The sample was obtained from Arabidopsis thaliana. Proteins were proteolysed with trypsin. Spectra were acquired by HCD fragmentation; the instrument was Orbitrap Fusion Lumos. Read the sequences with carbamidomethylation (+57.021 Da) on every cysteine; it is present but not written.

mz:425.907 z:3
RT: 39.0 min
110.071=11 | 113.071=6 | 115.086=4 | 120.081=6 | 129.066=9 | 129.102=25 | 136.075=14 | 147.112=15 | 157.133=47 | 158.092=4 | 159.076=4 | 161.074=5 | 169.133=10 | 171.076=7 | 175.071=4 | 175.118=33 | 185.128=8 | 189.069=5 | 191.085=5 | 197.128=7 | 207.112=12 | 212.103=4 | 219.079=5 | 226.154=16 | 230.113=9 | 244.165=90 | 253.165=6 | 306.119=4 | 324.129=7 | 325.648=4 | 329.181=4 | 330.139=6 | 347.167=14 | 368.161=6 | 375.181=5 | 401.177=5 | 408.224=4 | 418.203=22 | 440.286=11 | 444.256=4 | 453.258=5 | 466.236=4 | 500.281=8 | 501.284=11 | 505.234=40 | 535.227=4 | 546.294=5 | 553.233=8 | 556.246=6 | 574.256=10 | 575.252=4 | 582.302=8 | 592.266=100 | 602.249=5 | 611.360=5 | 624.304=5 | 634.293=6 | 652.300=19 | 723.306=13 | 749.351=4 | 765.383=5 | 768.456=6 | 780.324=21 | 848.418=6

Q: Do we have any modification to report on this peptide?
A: No, nothing to report.

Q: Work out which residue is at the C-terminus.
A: K, lysine.

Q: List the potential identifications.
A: ALGEHTQVPVPK (confidence 99%)

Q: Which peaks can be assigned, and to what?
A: 147.112 -> y1, 244.165 -> y2, 440.286 -> y4, 768.456 -> y7, 453.258 -> y8++, 546.294 -> y10++, 185.128 -> b2, 129.102 -> y1-H2O, 226.154 -> y2-H2O, 444.256 -> y8-H2O++, 157.133 -> a2, 306.119 -> int GEH-H2O, 324.129 -> int GEH, 329.181 -> int TQV, 110.071 -> imm. H